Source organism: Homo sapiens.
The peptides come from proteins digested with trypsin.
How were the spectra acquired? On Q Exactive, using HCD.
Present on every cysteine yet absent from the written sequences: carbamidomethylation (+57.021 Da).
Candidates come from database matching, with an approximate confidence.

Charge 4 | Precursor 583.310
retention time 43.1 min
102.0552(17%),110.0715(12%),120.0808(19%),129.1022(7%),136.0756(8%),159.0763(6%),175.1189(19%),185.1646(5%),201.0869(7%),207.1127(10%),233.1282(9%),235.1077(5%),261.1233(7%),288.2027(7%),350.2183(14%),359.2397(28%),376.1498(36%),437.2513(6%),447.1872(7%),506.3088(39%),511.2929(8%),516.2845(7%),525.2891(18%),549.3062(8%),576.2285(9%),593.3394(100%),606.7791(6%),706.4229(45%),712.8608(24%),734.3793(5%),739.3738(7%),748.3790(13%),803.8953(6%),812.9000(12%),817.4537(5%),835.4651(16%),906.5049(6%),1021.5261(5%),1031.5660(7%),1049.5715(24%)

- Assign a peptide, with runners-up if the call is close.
  1. LVHSGPSKGSVPYDAELSFALR 99%

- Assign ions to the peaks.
  y1 (175.12), y2 (288.20), y3 (359.24), y4 (506.31), y5 (593.34), y6 (706.42), y7 (835.47), y8 (906.50), y9 (1021.53), y13^2 (734.38), b3 (350.22), b4 (437.25), b11 (1049.57), b11^2 (525.29), b14^2 (712.86), b15^2 (748.38), b16^2 (812.90), y7-18 (817.45), b11-18 (1031.57), b11-18^2 (516.28), b15-18^2 (739.37), b16-18^2 (803.90), a2 (185.16), int. AE (201.09), int. SF-28 (207.11), int. PY-28 (233.13), int. SF (235.11), int. PY (261.12), int. PYD (376.15), int. PYDA (447.19), int. PYDAE (576.23), E immonium (102.06), H immonium (110.07), F immonium (120.08), Y immonium (136.08)

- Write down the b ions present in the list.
  b3, b4, b11, b14, b15 and b16.